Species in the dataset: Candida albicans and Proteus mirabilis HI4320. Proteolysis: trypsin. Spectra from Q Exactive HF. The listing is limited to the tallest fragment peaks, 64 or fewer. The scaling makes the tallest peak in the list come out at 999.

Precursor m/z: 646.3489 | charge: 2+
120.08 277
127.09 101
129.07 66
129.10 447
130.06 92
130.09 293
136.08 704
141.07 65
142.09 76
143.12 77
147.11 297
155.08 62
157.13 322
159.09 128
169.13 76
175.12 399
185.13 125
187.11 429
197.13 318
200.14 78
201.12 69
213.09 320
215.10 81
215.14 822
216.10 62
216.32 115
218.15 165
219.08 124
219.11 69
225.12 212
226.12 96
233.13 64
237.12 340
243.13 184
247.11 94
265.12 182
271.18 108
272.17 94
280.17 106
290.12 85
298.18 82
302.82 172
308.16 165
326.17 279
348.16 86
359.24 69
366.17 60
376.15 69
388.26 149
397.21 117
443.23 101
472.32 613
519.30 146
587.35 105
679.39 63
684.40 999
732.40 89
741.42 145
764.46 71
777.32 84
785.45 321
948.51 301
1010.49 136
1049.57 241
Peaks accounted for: y6 (684.40), a2 (215.14), immonium Y (136.08), y4 (472.32), y1 (175.12), int. TY-CO (237.12), int. LA-CO (157.13), y7 (785.45), int. PD (213.09), y8 (948.51), b3-H2O (326.17), y9 (1049.57), b2-H2O (225.12), b2 (243.13), int. TY (265.12), int. LA (185.13), int. PDLA (397.21), y2-NH3 (271.18), y5 (587.35), int. TY-H2O (247.11), int. TYT-H2O (348.16), y3 (359.24), int. TYT (366.17)
Ranking:
1) ELTYTPDLALR | 0.99
Mods: none; Chemical formula: C58H94N14O19; Error: +1.0 ppm; Cleavages seen: 8 of 10; Neutral mass: 1290.683 Da